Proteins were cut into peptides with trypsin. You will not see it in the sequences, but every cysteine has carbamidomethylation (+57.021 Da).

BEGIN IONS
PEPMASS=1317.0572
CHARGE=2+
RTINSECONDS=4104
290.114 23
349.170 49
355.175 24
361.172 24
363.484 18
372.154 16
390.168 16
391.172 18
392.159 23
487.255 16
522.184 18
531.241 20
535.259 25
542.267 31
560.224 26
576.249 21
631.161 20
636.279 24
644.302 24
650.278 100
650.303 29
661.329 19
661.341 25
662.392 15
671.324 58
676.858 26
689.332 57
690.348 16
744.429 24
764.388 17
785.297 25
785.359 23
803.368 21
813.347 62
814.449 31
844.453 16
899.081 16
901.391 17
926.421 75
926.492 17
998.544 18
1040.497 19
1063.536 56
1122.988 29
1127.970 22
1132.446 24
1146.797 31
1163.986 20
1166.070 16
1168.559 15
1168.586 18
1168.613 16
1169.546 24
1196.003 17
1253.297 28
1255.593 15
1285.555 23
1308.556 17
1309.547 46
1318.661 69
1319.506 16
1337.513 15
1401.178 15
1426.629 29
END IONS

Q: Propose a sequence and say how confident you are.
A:
#1 EIM[+15.9949]WINDCEEEELLYDWSDK	0.99

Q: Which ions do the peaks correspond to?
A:
* 349.170 = y(3)
* 372.154 = b(3)-H2O
* 390.168 = b(3)
* 535.259 = y(4)
* 576.249 = b(4)
* 650.278 = y(5)
* 661.341 = a(5)
* 671.324 = b(5)-H2O
* 689.332 = b(5)
* 785.359 = b(6)-H2O
* 803.368 = b(6)
* 813.347 = y(6)
* 901.391 = b(7)-NH3
* 926.421 = y(7)
* 1163.986 = y(18)-CH4SO^2
* 1168.559 = y(9)
* 1196.003 = y(18)^2
* 1308.556 = parent-NH3^2
* 1319.506 = b(10)-NH3
* 1426.629 = y(11)

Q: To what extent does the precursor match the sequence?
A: +0.5 ppm, based on a calculated m/z of 1317.0565.

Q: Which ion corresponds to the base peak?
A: That's y(5) at m/z 650.278, in other words the last 5 residues (DWSDK), charge 1+.

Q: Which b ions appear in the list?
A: b3, b4, b5 and b6.